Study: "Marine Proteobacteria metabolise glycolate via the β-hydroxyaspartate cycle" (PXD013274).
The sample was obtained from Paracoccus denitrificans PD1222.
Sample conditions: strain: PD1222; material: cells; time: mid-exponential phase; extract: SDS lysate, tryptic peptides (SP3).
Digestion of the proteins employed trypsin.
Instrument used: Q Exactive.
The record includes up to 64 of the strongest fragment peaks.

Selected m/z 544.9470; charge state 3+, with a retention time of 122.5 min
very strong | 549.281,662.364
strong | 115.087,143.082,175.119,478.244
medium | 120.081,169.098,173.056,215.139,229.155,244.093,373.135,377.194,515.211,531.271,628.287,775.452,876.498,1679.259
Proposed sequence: AAAGDEIETLIATMAR - 99%
Formula: C68H117N19O25S
Calculated mass: 1631.8189 Da
Precursor mass error: +0.2 ppm
Taxon: Paracoccus denitrificans
Measured neutral mass: 1631.819 Da
Matched peaks: 549.281 (y5); 662.364 (y6); 478.244 (y4); 143.082 (b2); 115.087 (a2); 175.119 (y1); 876.498 (y8); 531.271 (y5-H2O); 373.135 (internal AGDE); 775.452 (y7); 515.211 (b6); 244.093 (internal AGD); 377.194 (y3); 215.139 (internal TL); 628.287 (b7); 173.056 (internal GD)